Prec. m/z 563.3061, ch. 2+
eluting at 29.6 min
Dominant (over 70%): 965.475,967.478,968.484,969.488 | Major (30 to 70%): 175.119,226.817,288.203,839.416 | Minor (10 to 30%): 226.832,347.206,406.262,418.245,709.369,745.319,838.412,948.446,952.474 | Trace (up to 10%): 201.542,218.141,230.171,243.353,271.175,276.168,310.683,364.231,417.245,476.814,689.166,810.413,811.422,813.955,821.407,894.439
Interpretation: [+304.2071]-TSSEEIR - 95%
Formula: C40[13C]7H81N11[15N]2O18; Monoisotopic mass: 1124.5998 Da; Error: -1.9 ppm; Bonds covered: 4 of 6; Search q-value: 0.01; From protein: Flagellar motor switch protein FliG (B9G79_02455, A0A1Z3N547); Precursor neutral mass: 1124.598 Da
Identified fragments: y1 = 175.12, y2-17 = 271.18, y2 = 288.20, b1 = 406.26, y3 = 417.25, b4 = 709.37, a5 = 810.41, b5 = 838.41

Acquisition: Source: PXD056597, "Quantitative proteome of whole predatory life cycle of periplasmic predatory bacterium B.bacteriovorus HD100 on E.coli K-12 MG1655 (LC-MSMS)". The origin of the sample is Bdellovibrio bacteriovorus HD100. Conditions of this sample: strain: HD100 and K-12 MG1655; material: cell pellet; genotype: wild type; medium: Ca/HEPES buffer. Digested with trypsin. Measured on Orbitrap Fusion Lumos.